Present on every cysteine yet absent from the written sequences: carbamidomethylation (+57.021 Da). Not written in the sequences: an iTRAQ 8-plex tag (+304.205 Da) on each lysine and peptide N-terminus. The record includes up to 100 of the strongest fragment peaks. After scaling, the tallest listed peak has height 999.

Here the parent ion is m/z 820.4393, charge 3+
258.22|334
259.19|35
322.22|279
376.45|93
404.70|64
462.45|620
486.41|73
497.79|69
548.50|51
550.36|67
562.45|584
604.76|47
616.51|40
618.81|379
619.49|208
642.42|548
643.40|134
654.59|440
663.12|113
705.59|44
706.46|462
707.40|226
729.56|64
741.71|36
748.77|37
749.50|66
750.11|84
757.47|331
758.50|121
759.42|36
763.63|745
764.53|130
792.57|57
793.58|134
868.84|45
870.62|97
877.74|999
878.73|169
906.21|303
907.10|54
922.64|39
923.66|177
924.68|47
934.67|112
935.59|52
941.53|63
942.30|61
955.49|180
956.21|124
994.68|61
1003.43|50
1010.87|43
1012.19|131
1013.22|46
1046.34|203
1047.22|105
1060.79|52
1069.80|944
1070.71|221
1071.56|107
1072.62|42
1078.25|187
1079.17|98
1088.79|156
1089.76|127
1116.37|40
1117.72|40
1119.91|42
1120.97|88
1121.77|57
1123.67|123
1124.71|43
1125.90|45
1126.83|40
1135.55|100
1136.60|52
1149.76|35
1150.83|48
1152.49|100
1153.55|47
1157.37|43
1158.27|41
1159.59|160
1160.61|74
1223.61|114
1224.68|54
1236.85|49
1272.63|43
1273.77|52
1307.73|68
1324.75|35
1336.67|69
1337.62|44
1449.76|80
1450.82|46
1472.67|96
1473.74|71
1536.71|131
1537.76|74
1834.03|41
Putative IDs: {"AKDAELAW[Dioxidation]IDGVLDM[Oxidation]R": "90%"}
Modified residues: dioxidation on W8 and oxidation on M15
Molecular formula: C93[13C]14H175N27[15N]2O34S
Calculated mass: 2458.2987 Da
Bond coverage: 12 of 15
Neutral mass: 2458.296 Da
Explained peaks: 877.74 [b10^2] | 1069.80 [b14^2] | 763.63 [b8^2] | 462.45 [b3^2] | 562.45 [b5^2] | 706.46 [y6] | 654.59 [b7^2] | 618.81 [b6^2] | 906.21 [b11^2] | 322.22 [y2] | 707.40 [y6 isotope] | 955.49 [b12^2] | 923.66 [b3] | 1012.19 [b13^2] | 1536.71 [y13] | 1123.67 [b5] | 1223.61 [y10] | 934.67 [y8] | 1152.49 [y9] | 1135.55 [y9-17] | 376.45 [b1] | 1537.76 [y13 isotope] | 1336.67 [y11] | 1307.73 [b7] | 550.36 [y4] | 994.68 [b4] | 1224.68 [y10 isotope] | 935.59 [y8 isotope] | 1136.60 [y9-17 isotope] | 1236.85 [b6] | 1153.55 [y9 isotope] | 924.68 [b3 isotope] | 1337.62 [y11 isotope] | 1124.71 [b5 isotope]

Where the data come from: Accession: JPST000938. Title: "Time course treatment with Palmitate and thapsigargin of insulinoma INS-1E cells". Organism of origin: Rattus rattus. Sample details: material: INS-1E insulinoma cells; strain: INS-1E. Enzyme: trypsin. The instrument was LTQ Orbitrap Velos, and the fragmentation method was CID. Expect fragment mass errors of up to 0.5 m/z.